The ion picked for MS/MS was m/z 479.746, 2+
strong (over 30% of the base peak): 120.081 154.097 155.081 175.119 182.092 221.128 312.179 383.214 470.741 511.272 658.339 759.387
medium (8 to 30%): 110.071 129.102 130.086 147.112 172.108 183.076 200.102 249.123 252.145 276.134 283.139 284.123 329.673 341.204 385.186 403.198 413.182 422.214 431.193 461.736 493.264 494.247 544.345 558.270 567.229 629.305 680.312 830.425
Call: QATFQAHR (confidence 99%)
Mods: none
Protein: Arfaptin-2 (ARFIP2, P53365)
Taxon: Homo sapiens
Peak labels: imm. H at 110.07; imm. F at 120.08; a2 at 172.11; y1 at 175.12; b2-H2O at 182.09; b2-NH3 at 183.08; b2 at 200.10; internal TF-CO at 221.13; internal TF at 249.12; internal FQ at 276.13; b3-H2O at 283.14; b3-NH3 at 284.12; y2 at 312.18; y5++ at 329.67; y3 at 383.21; b4-NH3 at 431.19; precursor-H2O++ at 470.74; y4-H2O at 493.26; y4-NH3 at 494.25; y4 at 511.27; b5-H2O at 558.27; b6-H2O at 629.31; y5 at 658.34; y6 at 759.39; y7 at 830.43

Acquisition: The sample is from Homo sapiens. The experiment used HCD for fragmentation.